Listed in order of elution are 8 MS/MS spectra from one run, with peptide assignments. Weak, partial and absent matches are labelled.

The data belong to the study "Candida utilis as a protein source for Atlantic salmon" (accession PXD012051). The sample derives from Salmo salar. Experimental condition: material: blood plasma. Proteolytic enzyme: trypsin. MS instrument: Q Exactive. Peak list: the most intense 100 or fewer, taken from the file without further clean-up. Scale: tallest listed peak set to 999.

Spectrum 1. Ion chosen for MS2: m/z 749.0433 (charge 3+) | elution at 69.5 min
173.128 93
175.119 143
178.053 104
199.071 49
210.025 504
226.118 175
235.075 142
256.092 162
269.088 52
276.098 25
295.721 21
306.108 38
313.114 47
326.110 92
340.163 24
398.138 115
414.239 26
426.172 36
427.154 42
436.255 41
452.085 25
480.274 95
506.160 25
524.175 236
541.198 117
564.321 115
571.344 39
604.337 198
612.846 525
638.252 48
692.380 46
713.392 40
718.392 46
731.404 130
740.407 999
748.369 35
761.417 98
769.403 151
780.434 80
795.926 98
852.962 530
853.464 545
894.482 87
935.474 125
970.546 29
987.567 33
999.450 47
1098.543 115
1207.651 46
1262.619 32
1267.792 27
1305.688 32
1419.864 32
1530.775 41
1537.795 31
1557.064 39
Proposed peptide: TN(-nh3)GGNNPQPGTPPAPSSPFLRR - 70%
Peak identities:
mz,ion
740.407,y14^2+
853.464,y16^2+ isotope
852.962,y16^2+
612.846,y11^2+
524.175,b6-NH3
604.337,y11-NH3^2+
226.118,int PQ
256.092,b3
175.119,y1
731.404,y14-H2O^2+
541.198,b6
564.321,y10^2+
795.926,y15-NH3^2+
480.274,y8^2+
326.110,int N(-nh3)GGN
199.071,b2
638.252,b7
313.114,b4
1207.651,y11-NH3
427.154,b5
340.163,int NPQ

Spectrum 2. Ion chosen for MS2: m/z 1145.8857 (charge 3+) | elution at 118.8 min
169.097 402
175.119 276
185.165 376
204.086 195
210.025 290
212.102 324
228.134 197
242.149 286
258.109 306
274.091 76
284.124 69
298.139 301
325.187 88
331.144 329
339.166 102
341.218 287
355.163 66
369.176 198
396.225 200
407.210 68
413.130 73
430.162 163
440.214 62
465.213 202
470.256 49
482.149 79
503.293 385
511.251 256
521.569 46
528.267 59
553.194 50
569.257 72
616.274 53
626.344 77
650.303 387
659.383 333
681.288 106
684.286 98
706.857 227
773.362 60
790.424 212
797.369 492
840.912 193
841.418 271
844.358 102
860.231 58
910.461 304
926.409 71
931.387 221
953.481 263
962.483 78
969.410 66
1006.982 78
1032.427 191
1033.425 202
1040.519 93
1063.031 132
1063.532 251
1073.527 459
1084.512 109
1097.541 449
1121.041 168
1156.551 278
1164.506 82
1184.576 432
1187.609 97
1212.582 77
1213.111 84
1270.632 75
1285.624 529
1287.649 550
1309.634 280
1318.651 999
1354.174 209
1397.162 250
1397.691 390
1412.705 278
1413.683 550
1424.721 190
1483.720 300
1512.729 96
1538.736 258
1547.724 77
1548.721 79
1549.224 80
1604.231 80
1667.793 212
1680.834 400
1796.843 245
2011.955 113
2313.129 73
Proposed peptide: none found

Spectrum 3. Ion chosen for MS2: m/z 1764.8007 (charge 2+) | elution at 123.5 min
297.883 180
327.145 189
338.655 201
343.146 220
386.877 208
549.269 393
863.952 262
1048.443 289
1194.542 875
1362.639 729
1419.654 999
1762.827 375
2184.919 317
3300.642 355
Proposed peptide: TTGC(cam)SLSEVVNMDAEGNPVFGPAPGSDAFAAAMEK at M+1 - 55%
Peak identities:
mz,ion
1419.654,y15
1194.542,y12
1362.639,y14
549.269,y5

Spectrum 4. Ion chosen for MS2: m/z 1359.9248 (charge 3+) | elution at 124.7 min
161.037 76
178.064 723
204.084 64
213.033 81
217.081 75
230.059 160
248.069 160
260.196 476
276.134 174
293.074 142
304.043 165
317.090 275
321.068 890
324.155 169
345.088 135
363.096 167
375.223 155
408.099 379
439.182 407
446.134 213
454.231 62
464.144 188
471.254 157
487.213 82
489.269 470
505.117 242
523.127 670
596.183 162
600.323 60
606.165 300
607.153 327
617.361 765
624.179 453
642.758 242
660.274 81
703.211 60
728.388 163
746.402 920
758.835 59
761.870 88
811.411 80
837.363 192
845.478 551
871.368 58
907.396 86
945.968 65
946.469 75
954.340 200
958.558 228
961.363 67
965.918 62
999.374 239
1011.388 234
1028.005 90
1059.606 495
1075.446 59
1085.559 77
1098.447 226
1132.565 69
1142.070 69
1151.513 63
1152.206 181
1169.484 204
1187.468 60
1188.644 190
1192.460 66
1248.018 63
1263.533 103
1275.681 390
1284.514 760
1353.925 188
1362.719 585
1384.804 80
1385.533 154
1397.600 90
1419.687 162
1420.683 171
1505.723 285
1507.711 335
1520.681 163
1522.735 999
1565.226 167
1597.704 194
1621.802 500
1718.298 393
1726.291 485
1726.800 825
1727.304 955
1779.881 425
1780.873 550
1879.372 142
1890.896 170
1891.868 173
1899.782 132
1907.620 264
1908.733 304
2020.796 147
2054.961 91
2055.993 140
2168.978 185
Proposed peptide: C(cam)C(cam)SDTPPEDC(cam)ERDVADLFQ(deam)SAVC(cam)SSETLVEKNDLK at M+2 - 60%; alternatively C(cam)C(cam)SDTPPEDC(cam)ERDVADLFQSAVC(cam)SSETLVEKNDLK at M+3 - 30%
Deamidation and a 13C precursor both add about 1 Da.
Peak identities, assuming the first:
mz,ion
1522.735,y13
746.402,y6
321.068,b2
617.361,y5
523.127,b4
1362.719,y12
845.478,y7
1780.873,y16 isotope
1621.802,y14
1059.606,y9
260.196,y2
489.269,y4
624.179,b5
1779.881,y16
439.182,int PPED
1718.298,y30-NH3^2+
1275.681,y11
408.099,b3
1507.711,y26^2+
606.165,b5-H2O
1505.723,y13-NH3
505.117,b4-H2O
958.558,y8
954.340,b16^2+
1188.644,y10
464.144,int C(cam)SDT
1891.868,y17-NH3
1890.896,y17-H2O
324.155,int PPE
1565.226,y27^2+
363.096,int C(cam)SD
728.388,y6-H2O
596.183,a5
230.059,int C(cam)S-H2O
248.069,int C(cam)S
471.254,y4-H2O
375.223,y3
2020.796,b17
293.074,a2
2055.993,y18
345.088,int C(cam)SD-H2O
1899.782,b33-H2O^2+
761.870,y13^2+
487.213,int EKND
811.411,y14^2+
946.469,y17-H2O^2+ isotope
217.081,int DT
1192.460,b20^2+
945.968,y17-H2O^2+
703.211,b6-H2O

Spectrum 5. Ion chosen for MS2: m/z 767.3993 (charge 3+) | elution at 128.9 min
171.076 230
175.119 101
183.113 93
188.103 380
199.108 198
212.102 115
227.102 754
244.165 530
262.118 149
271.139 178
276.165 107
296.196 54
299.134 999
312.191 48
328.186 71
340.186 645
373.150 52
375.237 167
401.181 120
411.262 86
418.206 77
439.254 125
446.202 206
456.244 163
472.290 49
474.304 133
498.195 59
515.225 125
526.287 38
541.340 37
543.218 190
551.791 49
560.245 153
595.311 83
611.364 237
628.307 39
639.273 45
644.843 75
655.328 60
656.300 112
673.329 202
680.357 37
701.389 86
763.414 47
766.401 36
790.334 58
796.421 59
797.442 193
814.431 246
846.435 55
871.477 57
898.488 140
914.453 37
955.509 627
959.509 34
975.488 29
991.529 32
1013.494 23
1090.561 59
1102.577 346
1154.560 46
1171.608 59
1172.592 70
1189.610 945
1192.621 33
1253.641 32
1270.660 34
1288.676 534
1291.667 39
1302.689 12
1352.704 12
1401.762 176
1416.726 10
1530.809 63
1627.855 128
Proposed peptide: (+26)-SGQFNLPEIVSFGTWHVVTR - 85%
Peak identities:
mz,ion
299.134,b3
1189.610,y10
227.102,int PE
340.186,int LPE
955.509,y8
1288.676,y11
1102.577,y9
814.431,y14^2+
611.364,y5
171.076,b2
446.202,b4
673.329,b6
199.108,int PE-CO
797.442,y6
543.218,b5-NH3
271.139,a3
1401.762,y12
375.237,y3
560.245,b5
262.118,int FN
898.488,y7
474.304,y4
1627.855,y14
439.254,int PEIV
656.300,b6-NH3
276.165,y2
175.119,y1
701.389,y12^2+
595.311,y10^2+
418.206,a4
644.843,y11^2+
1172.592,y10-NH3
1530.809,y13
1171.608,y10-H2O
551.791,y9^2+
526.287,int PEIVS
1270.660,y11-H2O

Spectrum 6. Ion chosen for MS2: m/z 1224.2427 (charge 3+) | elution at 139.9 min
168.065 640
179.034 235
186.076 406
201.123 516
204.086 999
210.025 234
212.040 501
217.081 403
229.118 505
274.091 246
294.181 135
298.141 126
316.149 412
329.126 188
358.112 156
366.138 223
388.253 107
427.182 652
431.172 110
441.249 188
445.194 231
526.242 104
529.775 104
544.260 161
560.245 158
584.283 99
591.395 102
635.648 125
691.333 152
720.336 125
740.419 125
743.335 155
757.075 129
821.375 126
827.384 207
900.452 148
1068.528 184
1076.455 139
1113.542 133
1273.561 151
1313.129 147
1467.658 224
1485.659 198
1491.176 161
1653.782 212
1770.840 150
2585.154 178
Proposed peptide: no confident match

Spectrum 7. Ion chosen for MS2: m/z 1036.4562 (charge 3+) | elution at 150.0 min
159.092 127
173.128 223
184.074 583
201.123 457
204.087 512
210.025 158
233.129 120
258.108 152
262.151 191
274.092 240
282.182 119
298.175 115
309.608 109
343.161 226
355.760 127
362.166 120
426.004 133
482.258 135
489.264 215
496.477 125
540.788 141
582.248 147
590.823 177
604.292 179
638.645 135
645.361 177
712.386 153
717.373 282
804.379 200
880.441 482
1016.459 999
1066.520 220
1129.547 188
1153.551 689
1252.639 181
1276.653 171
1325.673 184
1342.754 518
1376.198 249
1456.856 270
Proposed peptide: AADYSYVLM(ox)FTVSDEN(deam)MSWYLDDNIK - 60%; alternatively AADYSYVLM(ox)FTVSDENMSWYLDDNIK at M+1 - 20%; alternatively AADYSYVLMFTVSDENM(ox)SWYLDDNIK at M+1 - 10%
Peak identities, assuming the first:
mz,ion
1153.551,y9
880.441,y7
717.373,y6
343.161,int DNI
1066.520,y8
489.264,y4
604.292,y5
258.108,b3
159.092,imm. W

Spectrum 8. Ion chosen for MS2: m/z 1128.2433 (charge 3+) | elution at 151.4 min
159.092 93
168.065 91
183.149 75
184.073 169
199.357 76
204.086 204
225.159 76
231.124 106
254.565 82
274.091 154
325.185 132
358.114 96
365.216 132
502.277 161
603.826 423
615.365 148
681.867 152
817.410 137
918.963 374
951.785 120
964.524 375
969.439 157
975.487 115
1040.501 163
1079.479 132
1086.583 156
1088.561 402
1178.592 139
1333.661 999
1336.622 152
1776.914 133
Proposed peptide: KHGGVIMGAIGNAVGLMDDLVGGMSALSDLHAFK at M+1 - 90%
Peak identities:
mz,ion
1333.661,y13
603.826,b13^2+
1088.561,y10
964.524,b10
918.963,b19^2+
502.277,y4
681.867,b15^2+
615.365,y5
817.410,y7
365.216,y3
975.487,b20^2+